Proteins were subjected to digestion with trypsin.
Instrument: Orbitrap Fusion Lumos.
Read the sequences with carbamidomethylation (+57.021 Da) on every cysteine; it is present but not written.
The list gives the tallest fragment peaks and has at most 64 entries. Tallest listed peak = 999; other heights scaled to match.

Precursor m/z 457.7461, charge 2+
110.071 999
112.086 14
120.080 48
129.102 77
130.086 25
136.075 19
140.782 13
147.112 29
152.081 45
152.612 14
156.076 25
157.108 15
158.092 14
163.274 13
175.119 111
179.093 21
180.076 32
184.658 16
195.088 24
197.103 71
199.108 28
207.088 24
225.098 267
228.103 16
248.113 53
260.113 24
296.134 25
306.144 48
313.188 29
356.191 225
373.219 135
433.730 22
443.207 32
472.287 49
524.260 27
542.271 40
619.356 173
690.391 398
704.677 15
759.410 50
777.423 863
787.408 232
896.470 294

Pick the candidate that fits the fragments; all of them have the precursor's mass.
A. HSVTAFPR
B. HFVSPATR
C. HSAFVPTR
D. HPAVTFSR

Option C: HSAFVPTR. In terms of matched b and y ions, the counts are 4 for A, 2 for B, 10 for C and 2 for D.

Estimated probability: 0.99
What each peak is:
m/z 110.071: immonium H
m/z 112.086: immonium R-NH3
m/z 120.080: immonium F
m/z 157.108: y1-H2O
m/z 158.092: y1-NH3
m/z 175.119: y1
m/z 197.103: a2
m/z 199.108: int(PT)
m/z 207.088: b2-H2O
m/z 225.098: b2
m/z 296.134: b3
m/z 306.144: int(SAF)
m/z 356.191: y3-NH3
m/z 373.219: y3
m/z 443.207: b4
m/z 472.287: y4
m/z 524.260: b5-H2O
m/z 542.271: b5
m/z 619.356: y5
m/z 690.391: y6
m/z 759.410: y7-H2O
m/z 777.423: y7